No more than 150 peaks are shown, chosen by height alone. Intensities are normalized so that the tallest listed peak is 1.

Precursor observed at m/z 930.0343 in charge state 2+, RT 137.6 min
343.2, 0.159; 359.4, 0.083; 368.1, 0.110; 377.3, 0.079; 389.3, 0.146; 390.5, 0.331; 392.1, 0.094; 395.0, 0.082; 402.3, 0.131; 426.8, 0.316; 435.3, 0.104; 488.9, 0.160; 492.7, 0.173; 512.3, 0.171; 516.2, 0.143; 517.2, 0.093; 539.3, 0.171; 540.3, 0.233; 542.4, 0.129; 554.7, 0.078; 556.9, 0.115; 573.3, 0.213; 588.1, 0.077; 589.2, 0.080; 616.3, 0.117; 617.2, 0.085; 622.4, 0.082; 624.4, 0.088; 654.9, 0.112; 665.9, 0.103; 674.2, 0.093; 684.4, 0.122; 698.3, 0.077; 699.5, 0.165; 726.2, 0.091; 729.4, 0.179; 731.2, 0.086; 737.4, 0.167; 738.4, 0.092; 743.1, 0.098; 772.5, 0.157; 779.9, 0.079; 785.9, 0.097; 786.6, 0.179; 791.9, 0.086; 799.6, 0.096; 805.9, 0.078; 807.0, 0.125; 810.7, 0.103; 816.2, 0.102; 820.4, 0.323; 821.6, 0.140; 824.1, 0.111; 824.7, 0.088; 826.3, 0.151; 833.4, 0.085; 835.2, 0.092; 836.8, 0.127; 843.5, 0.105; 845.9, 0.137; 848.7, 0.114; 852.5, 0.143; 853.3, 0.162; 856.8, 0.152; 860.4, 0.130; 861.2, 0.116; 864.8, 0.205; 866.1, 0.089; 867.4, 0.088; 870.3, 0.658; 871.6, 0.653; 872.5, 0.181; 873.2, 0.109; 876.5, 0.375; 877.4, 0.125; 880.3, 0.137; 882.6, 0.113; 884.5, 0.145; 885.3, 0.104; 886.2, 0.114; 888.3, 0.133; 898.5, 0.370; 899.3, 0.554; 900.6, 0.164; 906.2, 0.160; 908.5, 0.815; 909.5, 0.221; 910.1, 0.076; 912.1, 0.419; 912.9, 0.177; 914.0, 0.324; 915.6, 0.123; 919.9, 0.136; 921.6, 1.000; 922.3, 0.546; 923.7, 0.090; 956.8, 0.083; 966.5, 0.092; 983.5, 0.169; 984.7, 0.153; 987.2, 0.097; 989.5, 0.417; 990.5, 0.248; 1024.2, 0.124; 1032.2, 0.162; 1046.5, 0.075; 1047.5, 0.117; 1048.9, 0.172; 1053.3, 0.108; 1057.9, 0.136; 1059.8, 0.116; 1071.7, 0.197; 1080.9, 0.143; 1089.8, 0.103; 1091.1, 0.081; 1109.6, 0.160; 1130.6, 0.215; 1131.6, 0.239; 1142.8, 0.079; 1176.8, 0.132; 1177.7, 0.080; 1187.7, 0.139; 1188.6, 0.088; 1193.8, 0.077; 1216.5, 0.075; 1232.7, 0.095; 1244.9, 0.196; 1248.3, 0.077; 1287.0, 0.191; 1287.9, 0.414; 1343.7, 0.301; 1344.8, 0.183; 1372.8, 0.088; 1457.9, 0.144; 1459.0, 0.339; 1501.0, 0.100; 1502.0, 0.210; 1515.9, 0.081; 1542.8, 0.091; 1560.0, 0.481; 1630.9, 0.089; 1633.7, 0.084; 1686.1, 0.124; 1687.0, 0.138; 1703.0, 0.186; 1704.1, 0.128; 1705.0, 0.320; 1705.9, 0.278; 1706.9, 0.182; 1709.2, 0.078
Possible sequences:
1) [+229.1629]-ATNGPTVLFLQELAR: high, 99%
Molecular formula: C81[13C]4H140N21[15N]O24 | Precursor mass error: +1.3 ppm | Intensity explained: 13% | Bond coverage: 8 of 14 | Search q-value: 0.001 | Protein match: Beta-alanine synthase (PAPYR_7641, A0ABQ8UCJ0) | Taxon: Paratrimastix pyriformis | Peptide ends: one end was not made by the enzyme | Order taken from the database: P5-V7, Q11-R15
Peak assignments: 989.5 [y8+], 876.5 [y7+], 1343.7 [y12+], 990.5 [y8+ iso1], 1130.6 [b9+], 573.3 [b4+], 1344.8 [y12+ iso1], 729.4 [y6+], 983.5 [b8+], 1457.9 [y13+], 516.2 [b3+], 852.5 [b7-H2O+], 402.3 [b2+], 877.4 [y7+ iso1], 616.3 [y5+], 966.5 [b8-NH3+], 779.9 [y14++]

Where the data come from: Species of origin: Paratrimastix pyriformis. Conditions of this sample: material: cells; tmt channels: differential centrifugation subcellular fractions (LOPIT). Proteolysis: trypsin. Instrument = Orbitrap Fusion; fragmentation = CID. Expect fragment mass errors of up to 0.5 m/z.